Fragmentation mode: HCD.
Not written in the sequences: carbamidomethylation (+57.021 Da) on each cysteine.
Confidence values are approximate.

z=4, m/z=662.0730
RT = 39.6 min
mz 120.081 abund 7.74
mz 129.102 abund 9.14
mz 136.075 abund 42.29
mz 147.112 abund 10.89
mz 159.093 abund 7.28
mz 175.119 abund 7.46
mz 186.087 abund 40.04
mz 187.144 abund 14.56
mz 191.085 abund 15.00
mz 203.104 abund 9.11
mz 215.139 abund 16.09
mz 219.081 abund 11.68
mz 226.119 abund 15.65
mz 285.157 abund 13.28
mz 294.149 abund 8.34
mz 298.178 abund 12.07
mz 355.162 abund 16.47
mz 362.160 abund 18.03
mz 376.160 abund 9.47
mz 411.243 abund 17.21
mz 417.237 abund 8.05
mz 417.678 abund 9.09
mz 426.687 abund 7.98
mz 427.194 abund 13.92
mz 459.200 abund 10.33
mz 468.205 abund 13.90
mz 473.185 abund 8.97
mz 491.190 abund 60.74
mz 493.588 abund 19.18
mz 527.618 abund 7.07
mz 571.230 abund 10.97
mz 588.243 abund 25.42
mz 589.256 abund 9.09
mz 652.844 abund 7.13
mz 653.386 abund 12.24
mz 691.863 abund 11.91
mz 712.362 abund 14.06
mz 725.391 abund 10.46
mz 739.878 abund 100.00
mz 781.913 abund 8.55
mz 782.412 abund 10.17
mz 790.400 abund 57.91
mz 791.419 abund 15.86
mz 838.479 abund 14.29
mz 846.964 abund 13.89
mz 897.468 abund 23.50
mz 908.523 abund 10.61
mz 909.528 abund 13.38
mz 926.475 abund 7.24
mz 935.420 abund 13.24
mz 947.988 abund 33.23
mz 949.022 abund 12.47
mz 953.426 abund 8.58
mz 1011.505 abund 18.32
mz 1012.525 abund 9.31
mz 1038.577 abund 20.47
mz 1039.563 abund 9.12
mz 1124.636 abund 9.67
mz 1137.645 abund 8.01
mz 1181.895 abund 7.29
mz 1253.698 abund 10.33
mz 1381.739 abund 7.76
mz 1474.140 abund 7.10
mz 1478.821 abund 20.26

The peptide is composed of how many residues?
A total of 23 residues.

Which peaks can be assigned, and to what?
- y1 +R, 175.119
- y3 +HV, 411.243
- y5 +WD, 712.362
- y7 +GK, 897.468
- y8 +N, 1011.505
- y12^2, 739.878
- y12^3, 493.588
- y13^2 +T, 790.400
- y16^2 +TTI, 947.988
- b2 +M(ox)A, 219.081
- b5 +GTN, 491.190
- b6 +P, 588.243
- b5-CH4SO, 427.194
- b5-H2O, 473.185
- a2, 191.085
- int TI-CO, 187.144
- int TT, 203.104
- int TI, 215.139
- int PQ, 226.119
- int ING, 285.157
- int PQE, 355.162
- int TTIT, 417.237
- imm Y, 136.075
- imm W, 159.093

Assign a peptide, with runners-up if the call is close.
1. M(ox)AGTNPYTTITPQEINGKWDHVR (high)